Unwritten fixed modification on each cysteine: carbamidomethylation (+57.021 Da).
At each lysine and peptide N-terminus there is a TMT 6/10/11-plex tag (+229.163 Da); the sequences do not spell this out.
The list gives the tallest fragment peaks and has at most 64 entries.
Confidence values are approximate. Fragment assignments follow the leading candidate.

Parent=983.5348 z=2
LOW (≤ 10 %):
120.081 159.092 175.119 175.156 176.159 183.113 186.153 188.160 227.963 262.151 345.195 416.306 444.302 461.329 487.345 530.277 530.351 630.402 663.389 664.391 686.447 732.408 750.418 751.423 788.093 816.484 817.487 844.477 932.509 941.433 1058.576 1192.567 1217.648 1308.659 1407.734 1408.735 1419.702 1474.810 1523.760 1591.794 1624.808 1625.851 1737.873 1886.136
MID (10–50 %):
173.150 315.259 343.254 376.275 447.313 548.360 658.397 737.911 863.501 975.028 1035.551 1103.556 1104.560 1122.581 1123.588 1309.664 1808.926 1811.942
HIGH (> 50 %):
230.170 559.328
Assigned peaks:
- 230.170: intact tag
- 559.328: b3
- 376.275: y1
- 548.360: y3
- 343.254: b1
- 658.397: b4
- 315.259: a1
- 1123.588: y9 M+1
- 863.501: y6
- 447.313: y2
- 1122.581: y9
- 1103.556: b8
- 1035.551: y8
- 444.302: b2
- 844.477: b5
- 1308.659: y10
- 750.418: y5
- 630.402: a4
- 159.092: imm(W)
- 816.484: a5
- 416.306: a2
- 1407.734: y11
- 732.408: y5-H2O
- 663.389: y4
- 530.351: y3-H2O
Ranked matches: {"LTDVWSGDLSDTAK": "99%"}
Error: +4.6 ppm | Bond coverage: 12 of 13 | Organism: Drosophila melanogaster | Neutral mass: 1965.055 Da

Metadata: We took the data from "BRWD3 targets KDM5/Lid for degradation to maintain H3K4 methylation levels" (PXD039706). The sample was sourced from Drosophila melanogaster. Recorded for this sample: material: embryos; time: 18-24 h after egg laying; extract: anti-HA immunoprecipitation; mixed conditions: BRWD3-HA IP and Oregon-R control IP, 3 replicates each. The proteins were cleaved with trypsin. MS2 spectra: HCD, acquired on Orbitrap Fusion.